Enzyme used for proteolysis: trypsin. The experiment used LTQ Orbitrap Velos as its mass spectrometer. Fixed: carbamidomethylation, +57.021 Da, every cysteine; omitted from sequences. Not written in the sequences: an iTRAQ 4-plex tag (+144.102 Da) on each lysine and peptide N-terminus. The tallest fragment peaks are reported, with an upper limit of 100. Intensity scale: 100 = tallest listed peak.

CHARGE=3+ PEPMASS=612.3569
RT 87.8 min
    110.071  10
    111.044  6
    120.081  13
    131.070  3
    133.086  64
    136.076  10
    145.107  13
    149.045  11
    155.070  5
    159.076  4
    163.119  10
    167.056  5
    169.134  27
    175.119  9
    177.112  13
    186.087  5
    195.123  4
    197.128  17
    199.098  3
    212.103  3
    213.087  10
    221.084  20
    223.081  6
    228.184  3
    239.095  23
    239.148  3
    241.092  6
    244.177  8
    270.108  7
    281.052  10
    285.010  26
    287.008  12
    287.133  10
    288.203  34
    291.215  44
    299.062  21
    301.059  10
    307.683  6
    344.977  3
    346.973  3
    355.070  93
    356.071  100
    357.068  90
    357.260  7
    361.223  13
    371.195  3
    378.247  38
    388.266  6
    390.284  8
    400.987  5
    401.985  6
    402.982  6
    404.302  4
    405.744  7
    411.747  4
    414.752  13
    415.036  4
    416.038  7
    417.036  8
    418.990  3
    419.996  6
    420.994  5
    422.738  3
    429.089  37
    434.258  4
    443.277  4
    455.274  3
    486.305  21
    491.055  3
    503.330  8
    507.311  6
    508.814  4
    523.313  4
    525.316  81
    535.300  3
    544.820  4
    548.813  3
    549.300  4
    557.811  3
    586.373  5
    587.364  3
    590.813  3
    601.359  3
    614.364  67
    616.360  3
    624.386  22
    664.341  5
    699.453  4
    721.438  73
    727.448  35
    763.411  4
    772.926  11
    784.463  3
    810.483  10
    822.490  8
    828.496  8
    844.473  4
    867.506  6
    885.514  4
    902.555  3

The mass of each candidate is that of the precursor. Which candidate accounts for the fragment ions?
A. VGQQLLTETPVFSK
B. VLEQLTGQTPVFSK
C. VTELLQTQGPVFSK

VLEQLTGQTPVFSK, listed as B. Matching the b and y ions to the spectrum gives 9 for A, 15 for B and 9 for C.

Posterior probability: 0.99
Marked peaks: imm. F 120.08, b1 244.18, int. TGQ 287.13, y1 291.22, b2 357.26, y5(2+) 361.22, int. LEQ 371.20, y2 378.25, y6(2+) 411.75, b3 486.31, y3-18 507.31, y3 525.32, b4 614.36, y4 624.39, a5 699.45, y5 721.44, b5 727.45, b6-18 810.48, y6 822.49, b6 828.50, b7-18 867.51, b7 885.51